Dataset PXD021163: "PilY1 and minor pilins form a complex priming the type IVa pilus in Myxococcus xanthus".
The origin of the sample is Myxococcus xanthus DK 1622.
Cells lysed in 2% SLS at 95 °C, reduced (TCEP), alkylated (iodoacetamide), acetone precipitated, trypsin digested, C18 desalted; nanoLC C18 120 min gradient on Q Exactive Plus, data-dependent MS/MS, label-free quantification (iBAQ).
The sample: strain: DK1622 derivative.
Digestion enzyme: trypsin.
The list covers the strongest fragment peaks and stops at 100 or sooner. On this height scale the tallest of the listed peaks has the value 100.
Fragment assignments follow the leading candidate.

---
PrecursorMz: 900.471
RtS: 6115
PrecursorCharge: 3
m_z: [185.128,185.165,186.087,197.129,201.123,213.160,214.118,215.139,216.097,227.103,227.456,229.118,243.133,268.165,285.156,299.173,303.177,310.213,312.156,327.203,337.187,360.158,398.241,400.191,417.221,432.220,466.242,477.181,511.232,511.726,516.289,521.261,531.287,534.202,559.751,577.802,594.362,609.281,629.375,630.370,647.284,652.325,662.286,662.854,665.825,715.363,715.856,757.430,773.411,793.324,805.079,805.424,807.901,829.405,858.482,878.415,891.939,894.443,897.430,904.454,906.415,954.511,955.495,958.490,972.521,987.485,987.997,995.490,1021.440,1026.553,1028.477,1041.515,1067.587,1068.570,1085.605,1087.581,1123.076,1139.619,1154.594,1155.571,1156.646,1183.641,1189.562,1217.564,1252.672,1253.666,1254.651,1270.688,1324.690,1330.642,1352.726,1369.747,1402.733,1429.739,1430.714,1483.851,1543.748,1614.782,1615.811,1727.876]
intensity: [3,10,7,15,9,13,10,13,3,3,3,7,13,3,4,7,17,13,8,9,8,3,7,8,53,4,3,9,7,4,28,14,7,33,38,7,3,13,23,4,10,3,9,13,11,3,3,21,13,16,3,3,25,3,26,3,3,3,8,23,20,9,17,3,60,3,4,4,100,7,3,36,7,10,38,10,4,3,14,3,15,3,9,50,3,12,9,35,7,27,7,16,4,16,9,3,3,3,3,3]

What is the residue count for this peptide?
23 residues.

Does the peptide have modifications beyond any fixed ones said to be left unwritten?
No modification to report.

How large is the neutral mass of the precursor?
2698.391 Da; that is (m/z − 1.00728) times 3.

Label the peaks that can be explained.
  303.177 y(2)+
  417.221 y(3)+
  516.289 y(4)+
  629.375 y(5)+
  757.430 y(6)+
  858.482 y(7)+
  972.521 y(8)+
  1085.605 y(9)+
  1156.646 y(10)+
  1270.688 y(11)+
  1369.747 y(12)+
  662.286 b(5)+
  793.324 b(6)+
  906.415 b(7)+
  1021.440 b(8)+
  559.751 b(9)++
  1217.564 b(10)+
  609.281 b(10)++
  1330.642 b(11)+
  665.825 b(11)++
  715.363 b(12)++
  1543.748 b(13)+
  1614.782 b(14)+
  807.901 b(14)++
  1727.876 b(15)+
  400.191 y(3)-NH3+
  954.511 y(8)-H2O+
  955.495 y(8)-NH3+
  1067.587 y(9)-H2O+
  1068.570 y(9)-NH3+
  1139.619 y(10)-NH3+
  1252.672 y(11)-H2O+
  1253.666 y(11)-NH3+
  1352.726 y(12)-NH3+
  878.415 a(7)+
  1189.562 a(10)+
  185.128 internal-AL
  185.165 internal-VL-CO
  186.087 internal-NA
  197.129 internal-PV
  201.123 internal-LD-CO
  213.160 internal-VL
  214.118 internal-VN
  216.097 internal-NT
  229.118 internal-LD
  285.156 internal-VNA
  299.173 internal-NAL
  310.213 internal-PVL
  312.156 internal-DPV
  327.203 internal-LVN
  360.158 internal-MLD
  398.241 internal-LVNA
  594.362 internal-PVLVNA

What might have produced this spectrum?
RDENFMLDPVLVNALNTQLVNQR
P(correct): 99%
Other candidates: -

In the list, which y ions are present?
y2, y3, y4, y5, y6, y7, y8, y9, y10, y11 and y12.